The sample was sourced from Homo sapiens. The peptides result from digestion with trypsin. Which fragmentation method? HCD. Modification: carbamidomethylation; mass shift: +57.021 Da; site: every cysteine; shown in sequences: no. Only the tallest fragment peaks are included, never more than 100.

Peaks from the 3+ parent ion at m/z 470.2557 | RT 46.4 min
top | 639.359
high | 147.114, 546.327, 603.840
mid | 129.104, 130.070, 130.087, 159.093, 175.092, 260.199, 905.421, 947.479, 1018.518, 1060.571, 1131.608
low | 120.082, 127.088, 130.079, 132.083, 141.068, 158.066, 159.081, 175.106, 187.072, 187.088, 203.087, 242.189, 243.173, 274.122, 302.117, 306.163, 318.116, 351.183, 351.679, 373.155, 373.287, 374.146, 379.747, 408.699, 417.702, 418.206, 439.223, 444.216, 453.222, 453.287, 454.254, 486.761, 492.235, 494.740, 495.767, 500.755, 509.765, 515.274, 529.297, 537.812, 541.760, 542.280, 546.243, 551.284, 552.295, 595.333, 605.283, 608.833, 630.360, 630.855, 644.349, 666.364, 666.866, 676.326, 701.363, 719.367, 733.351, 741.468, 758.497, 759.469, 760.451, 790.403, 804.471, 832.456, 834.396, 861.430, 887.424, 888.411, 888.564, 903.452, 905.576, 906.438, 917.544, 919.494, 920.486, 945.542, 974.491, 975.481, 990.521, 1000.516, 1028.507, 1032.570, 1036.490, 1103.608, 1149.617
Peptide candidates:
- MADWFRQTLLK	confident
PTMs: none; Elemental formula: C65H101N17O16S; Monoisotopic mass: 1407.7333 Da; Mass error: +8.5 ppm; Matched intensity: 57%; Protein: Toll/interleukin-1 receptor domain-containing adapter protein (TIRAP, P58753); Observed mass: 1407.745 Da
Identified fragments: 120.082 is imm F | 129.104 is y1-H2O | 130.087 is y1-NH3 | 147.114 is y1 | 159.093 is imm W | 175.092 is a2 | 187.072 is internal AD | 203.087 is b2 | 242.189 is y2-H2O | 243.173 is y2-NH3 | 260.199 is y2 | 274.122 is internal DW-CO | 302.117 is internal DW | 318.116 is b3 | 373.155 is internal ADW | 373.287 is y3 | 379.747 is y6²⁺ | 453.287 is y7²⁺ | 537.812 is y8-NH3²⁺ | 546.327 is y8²⁺ | 595.333 is y9-NH3²⁺ | 603.840 is y9²⁺ | 630.360 is y10-H2O²⁺ | 639.359 is y10²⁺ | 741.468 is y6-NH3 | 758.497 is y6